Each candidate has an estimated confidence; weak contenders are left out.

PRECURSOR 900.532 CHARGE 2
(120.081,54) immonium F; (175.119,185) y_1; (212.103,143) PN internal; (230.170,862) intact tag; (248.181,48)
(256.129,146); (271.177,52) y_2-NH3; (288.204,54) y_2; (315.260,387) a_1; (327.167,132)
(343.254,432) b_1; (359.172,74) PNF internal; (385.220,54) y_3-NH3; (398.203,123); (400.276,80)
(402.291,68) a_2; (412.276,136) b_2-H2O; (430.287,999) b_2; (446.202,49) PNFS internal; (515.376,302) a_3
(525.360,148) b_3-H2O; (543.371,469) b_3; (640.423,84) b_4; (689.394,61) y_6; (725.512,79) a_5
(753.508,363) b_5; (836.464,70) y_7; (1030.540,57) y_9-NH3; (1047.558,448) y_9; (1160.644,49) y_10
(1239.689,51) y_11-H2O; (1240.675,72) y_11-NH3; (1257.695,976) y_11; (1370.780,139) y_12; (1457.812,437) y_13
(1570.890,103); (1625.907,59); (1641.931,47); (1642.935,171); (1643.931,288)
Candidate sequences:
1. (tmt)-ISLPLPNFSSLNLR: almost certain, 99%
Modified residues: a TMT 6/10/11-plex tag on the N-terminus; Share of listed intensity explained: 86%; Bond coverage: 9 of 13; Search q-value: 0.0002; From protein: Vimentin (VIM, P08670); Taxon: Homo sapiens; Measured neutral mass: 1799.049 Da

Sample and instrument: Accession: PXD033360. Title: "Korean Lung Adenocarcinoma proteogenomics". Sample species: Homo sapiens. Conditions of this sample: material: lung tissue; clinical group: never-smoker lung adenocarcinoma without EGFR or ALK alteration; extract: tryptic peptides, high-pH reversed-phase fraction, global proteome; fraction: 10. Digestion protease: trypsin. Instrument = Q Exactive; fragmentation = HCD.